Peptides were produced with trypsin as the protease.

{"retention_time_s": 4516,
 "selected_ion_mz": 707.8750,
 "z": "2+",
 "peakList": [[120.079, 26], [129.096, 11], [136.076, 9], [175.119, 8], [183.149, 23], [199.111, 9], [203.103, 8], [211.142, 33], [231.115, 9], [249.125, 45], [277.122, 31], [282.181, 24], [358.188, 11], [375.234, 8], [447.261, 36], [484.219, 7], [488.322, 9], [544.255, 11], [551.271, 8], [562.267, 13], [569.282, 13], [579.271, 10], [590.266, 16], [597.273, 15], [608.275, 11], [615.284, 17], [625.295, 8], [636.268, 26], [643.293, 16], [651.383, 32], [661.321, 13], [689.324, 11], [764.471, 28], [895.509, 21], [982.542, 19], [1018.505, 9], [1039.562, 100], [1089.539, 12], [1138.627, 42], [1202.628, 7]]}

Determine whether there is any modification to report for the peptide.
No, none.

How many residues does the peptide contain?
It has 12 residues.

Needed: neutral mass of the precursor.
It comes to 1413.735 Da, via (m/z − 1.00728) × 2.

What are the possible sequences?
EFVGSMLYLLSR, 0.99

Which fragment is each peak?
120.079 is imm. F, 136.076 is imm. Y, 175.119 is y1, 249.125 is a2, 277.122 is b2, 375.234 is y3, 488.322 is y4, 651.383 is y5, 764.471 is y6, 895.509 is y7, 982.542 is y8, 1039.562 is y9, 1138.627 is y10